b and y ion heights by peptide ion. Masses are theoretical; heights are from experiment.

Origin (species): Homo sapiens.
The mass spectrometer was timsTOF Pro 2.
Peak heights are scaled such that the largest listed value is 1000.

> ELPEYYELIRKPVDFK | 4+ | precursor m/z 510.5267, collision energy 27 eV
243.134:736 (b2+)
294.181:860 (y2+)
303.168:1000 (y5++)
409.208:636 (y3+)
558.350:992 (y9++)
605.329:566 (y5+)
622.872:860 (y10++)
704.403:690 (y11++)
785.935:434 (y12++)
850.456:612 (y13++)
889.525:752 (y7+)
1002.609:488 (y8+)

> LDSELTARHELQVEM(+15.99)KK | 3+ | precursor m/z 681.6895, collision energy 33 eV
551.286:314 (y4+)
659.325:195 (b6+)
692.872:1000 (y11++)
743.396:461 (y12++)
778.413:391 (y6+)
799.938:278 (y13++)
891.497:681 (y7+)
907.975:829 (y15++)
965.489:515 (y16++)

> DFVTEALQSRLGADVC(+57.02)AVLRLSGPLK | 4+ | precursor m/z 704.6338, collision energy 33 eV
263.103:873 (b2+)
362.171:627 (b3+)
463.219:289 (b4+)
527.343:895 (y10++)
656.892:1000 (y12++)
663.298:726 (b6+)
776.383:605 (b7+)
778.435:437 (y15++)
966.978:838 (b18++)
982.641:549 (y9+)
1020.573:803 (y19++)
1053.678:401 (y10+)
1112.633:753 (y21++)
1201.628:605 (b22++)

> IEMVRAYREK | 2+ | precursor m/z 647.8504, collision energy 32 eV
243.134:623 (b2+)
374.174:1000 (b3+)
595.320:920 (y4+)
629.344:377 (b5+)
666.357:761 (y5+)
1019.545:297 (b8+)

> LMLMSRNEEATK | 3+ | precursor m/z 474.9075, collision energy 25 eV
245.132:313 (b2+)
248.160:203 (y2+)
319.198:402 (y3+)
467.733:441 (y8++)
533.253:1000 (y9++)
589.795:729 (y10++)
655.316:751 (y11++)
847.427:68 (y7+)

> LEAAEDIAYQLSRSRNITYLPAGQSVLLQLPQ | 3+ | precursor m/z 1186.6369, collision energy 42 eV
244.129:1000 (y2+)
357.213:849 (y3+)
485.272:409 (y4+)
514.251:341 (b5+)
598.356:509 (y5+)
711.440:228 (y6+)
742.362:142 (b7+)
813.399:280 (b8+)
966.003:371 (b17++)
1016.527:599 (b18++)
1049.586:543 (y19++)
1082.620:384 (y10+)
1098.058:319 (b19++)
1154.600:444 (b20++)
1171.153:457 (y21++)
1250.710:297 (y12+)
1363.794:418 (y13+)
1424.235:293 (b26++)
1460.738:185 (b13+)
1465.317:319 (y26++)
1480.777:91 (b27++)
1537.319:396 (b28++)
1657.891:466 (b30++)
1658.388:384 (y30++)

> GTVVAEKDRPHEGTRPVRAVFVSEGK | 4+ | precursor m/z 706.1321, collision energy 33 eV
204.134:644 (y2+)
258.145:846 (b3+)
333.177:350 (y3+)
357.213:434 (b4+)
383.211:126 (y7++)
519.277:503 (y5+)
557.293:531 (b6+)
595.817:615 (b11++)
751.926:1000 (y14++)
800.415:713 (b8+)
817.424:665 (b15++)
933.503:448 (y17++)
956.516:510 (b9+)
1188.674:287 (y11+)
1319.670:336 (b12+)

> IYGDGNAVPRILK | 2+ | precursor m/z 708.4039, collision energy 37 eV
277.155:623 (b2+)
449.203:333 (b4+)
529.382:314 (y4+)
620.267:478 (b6+)
626.435:1000 (y5+)
691.305:275 (b7+)
725.503:372 (y6+)
790.373:681 (b8+)
796.540:391 (y7+)
910.583:43 (y8+)
967.605:618 (y9+)
1043.527:232 (b10+)
1082.632:362 (y10+)
1139.653:551 (y11+)
1269.695:242 (b12+)
1302.716:43 (y12+)

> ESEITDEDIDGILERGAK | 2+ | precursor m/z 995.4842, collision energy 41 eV
275.171:1000 (y3+)
459.209:771 (b4+)
560.315:1000 (y5+)
675.283:687 (b6+)
786.483:652 (y7+)
843.505:203 (y8+)
958.532:593 (y9+)
1315.685:339 (y12+)
1531.760:585 (y14+)

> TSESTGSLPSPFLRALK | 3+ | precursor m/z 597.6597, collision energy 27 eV
318.130:153 (b3+)
405.162:580 (b4+)
422.774:676 (y7++)
487.335:302 (y4+)
514.816:463 (y9++)
571.358:324 (y10++)
614.874:228 (y11++)
643.385:669 (y12++)
650.263:331 (b7+)
693.909:502 (y13++)
737.425:1000 (y14++)
747.488:271 (y6+)
801.946:822 (y15++)
844.540:235 (y7+)
845.462:313 (y16++)
931.572:292 (y8+)
1028.625:203 (y9+)

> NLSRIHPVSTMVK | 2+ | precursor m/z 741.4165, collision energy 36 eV
246.181:433 (y2+)
471.267:333 (b4+)
565.301:135 (y5+)
721.410:1000 (b6+)
761.423:444 (y7+)
917.532:234 (b8+)
1011.566:415 (y9+)
1105.611:111 (b10+)
1236.652:304 (b11+)

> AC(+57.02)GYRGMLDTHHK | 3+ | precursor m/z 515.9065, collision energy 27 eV
232.075:120 (b2+)
261.643:217 (y4++)
284.172:192 (y2+)
319.156:250 (y5++)
398.665:198 (b7++)
421.231:145 (y3+)
512.721:47 (b9++)
522.278:463 (y4+)
547.780:202 (y9++)
629.311:234 (y10++)
631.774:123 (b11++)
637.305:105 (y5+)
657.822:1000 (y11++)
665.282:37 (b6+)
737.838:631 (y12++)
750.389:158 (y6+)
796.323:105 (b7+)
881.430:141 (y7+)
909.407:86 (b8+)
1024.434:85 (b9+)
1125.482:26 (b10+)
1262.541:76 (b11+)